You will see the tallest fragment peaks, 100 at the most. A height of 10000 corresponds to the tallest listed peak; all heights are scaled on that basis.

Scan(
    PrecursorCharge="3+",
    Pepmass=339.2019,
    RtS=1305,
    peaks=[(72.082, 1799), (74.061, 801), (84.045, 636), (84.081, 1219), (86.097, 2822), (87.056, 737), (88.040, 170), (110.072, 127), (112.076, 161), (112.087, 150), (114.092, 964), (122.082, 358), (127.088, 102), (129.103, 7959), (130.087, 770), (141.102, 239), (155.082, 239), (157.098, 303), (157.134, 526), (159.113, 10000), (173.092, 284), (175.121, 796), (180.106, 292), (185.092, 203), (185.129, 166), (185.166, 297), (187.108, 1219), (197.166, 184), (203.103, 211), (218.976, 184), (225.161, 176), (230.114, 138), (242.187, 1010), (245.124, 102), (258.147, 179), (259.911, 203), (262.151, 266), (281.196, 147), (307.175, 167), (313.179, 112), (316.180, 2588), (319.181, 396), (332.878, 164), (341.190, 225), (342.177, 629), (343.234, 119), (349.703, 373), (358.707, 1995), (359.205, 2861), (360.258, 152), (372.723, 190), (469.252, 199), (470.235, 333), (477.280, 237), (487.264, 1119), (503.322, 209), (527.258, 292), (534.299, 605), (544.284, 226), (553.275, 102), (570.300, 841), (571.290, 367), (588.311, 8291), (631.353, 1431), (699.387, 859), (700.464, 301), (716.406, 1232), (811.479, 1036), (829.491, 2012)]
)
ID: SVIKTQPSR (very high, 99%)
Elemental formula: C43H78N14O14
Calculated mass: 1014.5822 Da
Organism: Homo sapiens
Observed mass: 1014.584 Da
Order not fixed by the main ion series: S1-V2
Fragment matches:
mz,ion
72.082,imm(V)
74.061,imm(T)
84.045,imm(Q-17)
84.081,imm(K-17)
86.097,imm(L/I)
112.087,imm(R-17)
157.098,PS-28 internal
159.113,a2
175.121,y1
180.106,y3^2
185.092,PS internal
187.108,b2
230.114,TQ internal
242.187,IK internal
245.124,y2-17
262.151,y2
342.177,y3-17
343.234,IKT internal
349.703,y6-18^2
358.707,y6^2
359.205,y3
469.252,y4-18
470.235,y4-17
487.264,y4
570.300,y5-18
571.290,y5-17
588.311,y5
699.387,y6-17
716.406,y6
811.479,y7-18
829.491,y7

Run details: The sample was taken from Homo sapiens. Sample conditions: extract: MHC class I immunoprecipitated peptides. Enzyme: none (no digestion step). Data acquired on orbitrap.